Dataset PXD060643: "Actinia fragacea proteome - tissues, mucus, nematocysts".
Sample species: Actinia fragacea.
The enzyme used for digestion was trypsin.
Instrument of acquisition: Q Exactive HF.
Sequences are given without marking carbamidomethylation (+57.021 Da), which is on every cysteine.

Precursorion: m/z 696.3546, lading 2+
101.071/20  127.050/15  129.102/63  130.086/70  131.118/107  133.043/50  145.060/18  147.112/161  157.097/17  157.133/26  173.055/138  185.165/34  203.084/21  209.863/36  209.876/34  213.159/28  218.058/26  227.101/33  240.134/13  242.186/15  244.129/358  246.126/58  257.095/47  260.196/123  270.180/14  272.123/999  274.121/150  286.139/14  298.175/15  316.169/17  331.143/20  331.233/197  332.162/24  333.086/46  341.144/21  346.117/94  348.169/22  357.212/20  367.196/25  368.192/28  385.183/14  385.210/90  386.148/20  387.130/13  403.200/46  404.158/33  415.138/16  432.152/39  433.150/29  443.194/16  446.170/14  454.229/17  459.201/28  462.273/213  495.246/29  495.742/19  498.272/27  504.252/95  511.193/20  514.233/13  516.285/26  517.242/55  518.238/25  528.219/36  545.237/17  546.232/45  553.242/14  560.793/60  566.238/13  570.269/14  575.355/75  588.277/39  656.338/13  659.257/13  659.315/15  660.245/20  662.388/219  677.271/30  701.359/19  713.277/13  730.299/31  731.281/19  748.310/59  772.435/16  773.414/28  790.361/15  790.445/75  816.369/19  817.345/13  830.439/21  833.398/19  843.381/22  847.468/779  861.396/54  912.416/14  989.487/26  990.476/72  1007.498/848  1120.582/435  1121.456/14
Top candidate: DGVLCGQSLMALK
Certainty: 99%
PTMs: only the fixed ones; Formula: C58H102N16O19S2; Calculated mass: 1390.6949 Da; Intensity explained: 82%; Neutral mass: 1390.695 Da; Order not fixed by the main ion series: D1-G2
Matched peaks: y1 147.112, y2 260.196, y3 331.233, y4 462.273, y5 575.355, y6 662.388, y7 790.445, y8 847.468, y9 1007.498, y9 2+ 504.252, y10 1120.582, y10 2+ 560.793, b2 173.055, b3 272.123, b4 385.210, b5 545.237, b8 817.345, y1-H2O 129.102, y1-NH3 130.086, y2-H2O 242.186, y7-H2O 772.435, y7-NH3 773.414, y8-NH3 830.439, y9-H2O 989.487, y9-NH3 990.476, y9-H2O 2+ 495.246, y9-NH3 2+ 495.742, b4-H2O 367.196, b9-H2O 912.416, a2 145.060, a3 244.129, a4 357.212, a5 517.242, int(GV) 157.097, int(VL-CO) 185.165, int(MA) 203.084, int(VL) 213.159, int(CG) 218.058, int(LC-CO) 246.126, int(GVL) 270.180, int(LC) 274.121, int(LMA) 316.169, int(LCG) 331.143, int(SLM) 332.162, int(CGQ) 346.117, int(SLMA) 403.200, int(CGQS) 433.150, int(LCGQ) 459.201, immonium Q 101.071, immonium C(cam) 133.043